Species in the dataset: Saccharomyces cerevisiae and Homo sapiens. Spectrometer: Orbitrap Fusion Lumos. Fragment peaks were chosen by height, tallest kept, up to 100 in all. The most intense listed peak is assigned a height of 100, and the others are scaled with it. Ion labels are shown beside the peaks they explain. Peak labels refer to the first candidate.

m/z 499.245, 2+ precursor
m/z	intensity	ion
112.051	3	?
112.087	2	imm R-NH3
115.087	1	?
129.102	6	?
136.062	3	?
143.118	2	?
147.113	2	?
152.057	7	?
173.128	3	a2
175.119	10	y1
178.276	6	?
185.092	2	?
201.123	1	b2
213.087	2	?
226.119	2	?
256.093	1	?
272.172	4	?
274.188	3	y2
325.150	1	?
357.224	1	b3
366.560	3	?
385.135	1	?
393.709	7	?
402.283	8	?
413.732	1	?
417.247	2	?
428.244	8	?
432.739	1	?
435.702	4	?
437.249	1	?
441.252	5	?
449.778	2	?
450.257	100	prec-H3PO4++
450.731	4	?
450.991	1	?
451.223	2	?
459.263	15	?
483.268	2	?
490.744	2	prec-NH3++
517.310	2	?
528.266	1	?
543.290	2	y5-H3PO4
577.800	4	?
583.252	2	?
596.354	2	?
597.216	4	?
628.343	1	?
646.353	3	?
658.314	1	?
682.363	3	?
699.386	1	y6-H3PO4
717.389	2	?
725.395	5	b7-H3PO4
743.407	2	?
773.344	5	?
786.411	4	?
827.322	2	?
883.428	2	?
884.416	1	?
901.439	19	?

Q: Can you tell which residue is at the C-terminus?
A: Arginine, written R.

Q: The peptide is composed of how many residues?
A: The peptide is 8 residues long.

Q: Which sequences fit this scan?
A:
- SLRDT(+79.97)AVR [0.98]